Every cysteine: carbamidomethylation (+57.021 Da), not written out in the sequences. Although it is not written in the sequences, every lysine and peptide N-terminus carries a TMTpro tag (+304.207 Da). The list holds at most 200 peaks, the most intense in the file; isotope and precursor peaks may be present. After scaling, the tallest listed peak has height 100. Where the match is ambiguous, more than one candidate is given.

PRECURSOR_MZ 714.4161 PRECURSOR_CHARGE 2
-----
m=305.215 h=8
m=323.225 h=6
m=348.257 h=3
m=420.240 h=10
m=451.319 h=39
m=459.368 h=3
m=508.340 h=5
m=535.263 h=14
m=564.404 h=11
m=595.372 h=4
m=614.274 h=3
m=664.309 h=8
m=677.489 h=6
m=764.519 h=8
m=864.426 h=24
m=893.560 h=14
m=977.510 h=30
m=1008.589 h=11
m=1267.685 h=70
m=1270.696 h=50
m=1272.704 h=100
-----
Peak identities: 451.319 y(1) +K | 564.404 y(2) +I | 677.489 y(3) +L | 764.519 y(4) +S | 893.560 y(5) +E | 1008.589 y(6) +D | 420.240 b(1) +D | 535.263 b(2) +D | 664.309 b(3) +E | 864.426 b(5) +SL | 977.510 b(6) +I | 305.215 tag ion
Best match: DDESLIK
Certainty: near certain
Other contenders: none
Calculated monoisotopic mass: 1426.8165 Da; Mass error: +0.8 ppm; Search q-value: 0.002; Precursor neutral mass: 1426.818 Da; Order not shown by the fragments: none

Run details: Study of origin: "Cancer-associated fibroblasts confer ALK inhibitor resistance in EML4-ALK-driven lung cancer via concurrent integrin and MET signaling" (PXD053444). The sample originates from Homo sapiens. The digest was prepared with trypsin. Instrument used: Q Exactive.